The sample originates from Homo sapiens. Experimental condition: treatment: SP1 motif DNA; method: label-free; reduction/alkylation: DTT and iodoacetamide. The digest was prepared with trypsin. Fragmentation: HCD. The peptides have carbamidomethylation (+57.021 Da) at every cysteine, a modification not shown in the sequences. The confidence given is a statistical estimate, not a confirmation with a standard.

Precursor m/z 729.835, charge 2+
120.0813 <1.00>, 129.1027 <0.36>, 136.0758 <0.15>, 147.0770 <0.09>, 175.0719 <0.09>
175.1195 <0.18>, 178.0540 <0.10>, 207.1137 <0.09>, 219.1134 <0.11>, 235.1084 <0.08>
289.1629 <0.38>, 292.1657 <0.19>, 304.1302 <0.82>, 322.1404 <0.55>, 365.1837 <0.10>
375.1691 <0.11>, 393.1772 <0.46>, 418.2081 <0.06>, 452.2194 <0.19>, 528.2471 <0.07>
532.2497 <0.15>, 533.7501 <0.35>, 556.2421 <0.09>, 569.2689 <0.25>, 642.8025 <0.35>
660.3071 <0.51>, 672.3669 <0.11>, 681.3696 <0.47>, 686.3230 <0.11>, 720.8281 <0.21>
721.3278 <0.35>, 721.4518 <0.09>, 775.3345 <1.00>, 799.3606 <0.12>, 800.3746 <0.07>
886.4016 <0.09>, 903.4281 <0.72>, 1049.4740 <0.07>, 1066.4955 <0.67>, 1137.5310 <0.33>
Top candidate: SSFAYKDQNENR
Certainty: near certain, 99%
Formula: C61H91N19O23; Explained intensity: 89%; Protein match: Protein SCAF11 (SCAF11, Q99590); Order not fixed by the main ion series: none
Explained peaks:
175.1195 → y1
289.1629 → y2
418.2081 → y3
532.2497 → y4
660.3071 → y5
775.3345 → y6
903.4281 → y7
452.2194 → y7(2+)
1066.4955 → y8
533.7501 → y8(2+)
1137.5310 → y9
569.2689 → y9(2+)
642.8025 → y10(2+)
686.3230 → y11(2+)
175.0719 → b2
322.1404 → b3
393.1772 → b4
556.2421 → b5
799.3606 → b7
886.4016 → y7-17
1049.4740 → y8-17
304.1302 → b3-18
375.1691 → b4-18
147.0770 → a2
365.1837 → a4
528.2471 → a5
720.8281 → precursor-18(2+)
721.3278 → precursor-17(2+)
207.1137 → int. SF-28
219.1134 → int. FA
235.1084 → int. SF
292.1657 → int. YK
120.0813 → imm. F
136.0758 → imm. Y